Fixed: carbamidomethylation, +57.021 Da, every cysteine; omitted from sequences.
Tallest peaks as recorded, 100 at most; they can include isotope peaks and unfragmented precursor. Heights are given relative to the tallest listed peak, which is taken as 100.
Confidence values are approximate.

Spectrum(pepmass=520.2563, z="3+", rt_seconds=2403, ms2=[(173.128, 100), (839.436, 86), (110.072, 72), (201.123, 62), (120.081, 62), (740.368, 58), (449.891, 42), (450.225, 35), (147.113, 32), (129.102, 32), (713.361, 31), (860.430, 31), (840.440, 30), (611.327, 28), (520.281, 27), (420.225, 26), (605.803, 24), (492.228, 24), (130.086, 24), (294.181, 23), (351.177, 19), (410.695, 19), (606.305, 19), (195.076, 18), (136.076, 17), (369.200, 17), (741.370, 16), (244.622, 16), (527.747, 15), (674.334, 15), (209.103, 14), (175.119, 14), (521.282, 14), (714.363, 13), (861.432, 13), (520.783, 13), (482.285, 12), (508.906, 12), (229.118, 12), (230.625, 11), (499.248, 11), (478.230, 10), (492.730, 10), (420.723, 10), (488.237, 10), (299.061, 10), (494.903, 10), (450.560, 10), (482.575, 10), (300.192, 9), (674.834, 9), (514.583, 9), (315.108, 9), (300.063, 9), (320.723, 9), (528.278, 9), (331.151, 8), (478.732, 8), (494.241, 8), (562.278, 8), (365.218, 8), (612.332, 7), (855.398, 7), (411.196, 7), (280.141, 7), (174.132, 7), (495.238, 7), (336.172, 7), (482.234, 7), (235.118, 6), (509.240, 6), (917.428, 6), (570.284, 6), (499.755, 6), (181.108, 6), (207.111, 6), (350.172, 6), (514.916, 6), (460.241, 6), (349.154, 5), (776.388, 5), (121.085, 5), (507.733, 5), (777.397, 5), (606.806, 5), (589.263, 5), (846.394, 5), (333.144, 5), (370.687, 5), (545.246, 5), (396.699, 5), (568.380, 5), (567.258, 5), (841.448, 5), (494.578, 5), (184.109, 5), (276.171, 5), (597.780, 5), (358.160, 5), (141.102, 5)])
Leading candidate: NPHAAAHFGQYAFK 0.99
Calculated monoisotopic mass: 1557.7477 Da
Precursor mass error: -0.4 ppm
Intensity explained: 43%
Backbone bonds with an ion: 10 of 13
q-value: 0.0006
Order not fixed by the main ion series: N1-P2, G9-Q10
Peaks accounted for: y1+ = 147.113 | y2+ = 294.181 | y3+ = 365.218 | y4+ = 528.278 | y6+ = 713.361 | y7+ = 860.430 | y8++ = 499.248 | y10++ = 570.284 | y11++ = 605.803 | y12++ = 674.334 | y12+++ = 449.891 | b6+ = 562.278 | b7++ = 350.172 | b8+ = 846.394 | b11++ = 597.780 | y1-H2O+ = 129.102 | y1-NH3+ = 130.086 | y2-H2O+ = 276.171 | b2-NH3+ = 195.076 | b3-H2O+ = 331.151 | b6-NH3+ = 545.246 | b10-NH3++ = 507.733 | b11-NH3++ = 589.263 | a2+ = 184.109 | parent-NH3+++ = 514.583 | int HAA = 280.141 | int HAAA = 351.177 | immonium H = 110.072 | immonium F = 120.081 | immonium Y = 136.076 | immonium F isotope = 121.085 | y12+++ isotope = 450.225 | y12+++ 2nd isotope = 450.560 | y8++ isotope = 499.755 | parent-NH3+++ isotope = 514.916 | y11++ isotope = 606.305 | y11++ 2nd isotope = 606.806 | y12++ isotope = 674.834 | y6+ isotope = 714.363 | y7+ isotope = 861.432

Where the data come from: The sample derives from Methylocystis hydrogenophila. Digestion enzyme: trypsin. Instrument for these spectra: Q Exactive.